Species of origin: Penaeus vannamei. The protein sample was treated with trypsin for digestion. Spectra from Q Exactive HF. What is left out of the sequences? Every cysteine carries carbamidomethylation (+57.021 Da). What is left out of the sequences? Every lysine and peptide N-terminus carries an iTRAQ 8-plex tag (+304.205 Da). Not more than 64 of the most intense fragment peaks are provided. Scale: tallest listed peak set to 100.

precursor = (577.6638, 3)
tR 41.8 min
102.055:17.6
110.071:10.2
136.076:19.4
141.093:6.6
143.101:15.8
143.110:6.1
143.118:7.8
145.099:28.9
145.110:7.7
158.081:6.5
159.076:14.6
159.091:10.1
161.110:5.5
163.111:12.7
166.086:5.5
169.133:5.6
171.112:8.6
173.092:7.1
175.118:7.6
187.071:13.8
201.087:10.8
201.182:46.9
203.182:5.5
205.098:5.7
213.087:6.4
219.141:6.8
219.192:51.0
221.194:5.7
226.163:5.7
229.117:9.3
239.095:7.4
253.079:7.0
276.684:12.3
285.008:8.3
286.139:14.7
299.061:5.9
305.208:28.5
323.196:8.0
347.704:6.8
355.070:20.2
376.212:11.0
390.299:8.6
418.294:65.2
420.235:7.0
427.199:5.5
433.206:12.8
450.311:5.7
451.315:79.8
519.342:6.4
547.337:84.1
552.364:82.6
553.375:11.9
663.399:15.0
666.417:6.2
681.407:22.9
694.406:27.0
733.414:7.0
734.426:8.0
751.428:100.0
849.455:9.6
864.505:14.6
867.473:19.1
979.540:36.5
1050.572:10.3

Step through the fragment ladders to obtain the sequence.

Given a precursor m/z of 577.6638 and a charge of 3+, the neutral mass equals 1729.970 Da.

y fragments, read from the C-terminus, starting with one water and one proton (19.018):
y1 451.315: +432.297 = K(+304.21)
y2 552.364: +101.049 = T
y3 681.407: +129.043 = E
y 867.473: +186.066 = a gap that may be W, or A + D, or E + G (this step gives no order)
MH+ minus the last y ion: 863.50 = residues left unassigned

The b-ion series, read from the N-terminus, with a start of 1.007 (one proton):
b1 418.294: +417.287 = L/I with the terminal +304.21
b2 547.337: +129.043 = E
b3 694.406: +147.069 = F
b4 751.428: +57.022 = G
b5 864.505: +113.077 = L/I
b6 979.540: +115.035 = D
b7 1050.572: +71.032 = A
Spacing between the final b ion and MH+ minus water: 662.39 = residues left unassigned

With a calculated mass of 1729.971 Da, IEFGIDAETK is the matched peptide. The ladders do not distinguish L from I.

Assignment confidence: 99%
Fragment matches:
b4+: 751.428
b2+: 547.337
y2+: 552.364
y1+: 451.315
b1+: 418.294
b6+: 979.540
b3+: 694.406
y3+: 681.407
y5+: 867.473
immonium E: 102.055
y3-H2O+: 663.399
internal GID: 286.139
b5+: 864.505
internal DA-CO: 159.076
internal DA: 187.071
internal FGID: 433.206
y2++: 276.684
internal AE: 201.087
b7+: 1050.572
y5-H2O+: 849.455
internal ID: 229.117
a1+: 390.299
internal GI: 171.112
y4-H2O+: 734.426
internal GI-CO: 143.118
internal AE-CO: 173.092
b4-H2O+: 733.414
a2+: 519.342
a3+: 666.417
internal FG: 205.098
y1++: 226.163